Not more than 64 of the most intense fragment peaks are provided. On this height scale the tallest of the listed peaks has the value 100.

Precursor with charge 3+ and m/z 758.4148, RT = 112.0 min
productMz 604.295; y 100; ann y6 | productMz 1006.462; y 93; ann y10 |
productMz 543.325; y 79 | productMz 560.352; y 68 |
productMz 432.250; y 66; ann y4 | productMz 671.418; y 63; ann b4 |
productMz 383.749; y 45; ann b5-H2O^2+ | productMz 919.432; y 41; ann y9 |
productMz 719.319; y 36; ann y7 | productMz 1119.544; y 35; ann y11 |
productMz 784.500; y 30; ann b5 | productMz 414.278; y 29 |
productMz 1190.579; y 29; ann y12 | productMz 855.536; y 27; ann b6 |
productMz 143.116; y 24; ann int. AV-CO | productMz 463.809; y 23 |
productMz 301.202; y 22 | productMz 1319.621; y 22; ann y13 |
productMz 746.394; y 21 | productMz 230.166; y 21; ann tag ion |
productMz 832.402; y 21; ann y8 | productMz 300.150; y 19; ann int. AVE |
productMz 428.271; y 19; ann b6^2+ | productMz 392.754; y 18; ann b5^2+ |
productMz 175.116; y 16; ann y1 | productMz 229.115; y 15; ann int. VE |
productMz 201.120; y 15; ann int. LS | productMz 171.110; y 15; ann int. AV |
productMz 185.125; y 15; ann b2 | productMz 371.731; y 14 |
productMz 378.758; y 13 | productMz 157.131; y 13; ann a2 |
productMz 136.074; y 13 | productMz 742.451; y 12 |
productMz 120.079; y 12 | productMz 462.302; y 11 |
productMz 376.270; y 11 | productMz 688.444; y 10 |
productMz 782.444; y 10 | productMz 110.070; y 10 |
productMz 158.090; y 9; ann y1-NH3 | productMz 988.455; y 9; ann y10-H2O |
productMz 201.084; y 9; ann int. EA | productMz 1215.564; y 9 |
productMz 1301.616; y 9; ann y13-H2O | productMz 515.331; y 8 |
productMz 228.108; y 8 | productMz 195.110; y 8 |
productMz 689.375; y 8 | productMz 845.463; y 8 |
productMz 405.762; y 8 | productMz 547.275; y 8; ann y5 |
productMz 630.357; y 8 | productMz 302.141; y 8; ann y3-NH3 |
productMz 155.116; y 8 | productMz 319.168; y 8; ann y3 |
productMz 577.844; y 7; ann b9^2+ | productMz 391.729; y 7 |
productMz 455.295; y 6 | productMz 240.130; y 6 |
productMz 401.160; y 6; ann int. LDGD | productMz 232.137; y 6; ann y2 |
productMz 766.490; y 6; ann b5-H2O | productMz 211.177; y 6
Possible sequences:
  AIEK[+229.1629]LAVEALSSLDGDLSGR (secure, 99%)
Mods: a TMT 6/10/11-plex tag on K4
Molecular formula: C95[13C]4H170N25[15N]O34
Precursor mass error: -11.1 ppm
Bonds covered: 17 of 19
Observed mass: 2272.223 Da

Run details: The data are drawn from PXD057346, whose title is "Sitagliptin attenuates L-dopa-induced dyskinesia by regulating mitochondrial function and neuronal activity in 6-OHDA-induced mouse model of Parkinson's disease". The sample comes from Mus musculus. The study tests whether sitagliptin, an antidiabetic drug, reduces L-dopa-induced dyskinesia in a mouse model of Parkinson's disease made by unilateral 6-OHDA lesion. Lesioned mice received L-dopa with vehicle or with sitagliptin for 11 days, and striatal proteomes were compared by TMT 11-plex labelling with high-pH fractionation. Experimental condition: run type: fraction series; material: striatum; mixed conditions: vehicle + L-dopa and sitagliptin + L-dopa; fraction: fraction 09. The proteins had been digested by trypsin. The instrument in this experiment was Orbitrap Exploris 240; ions were fragmented by HCD.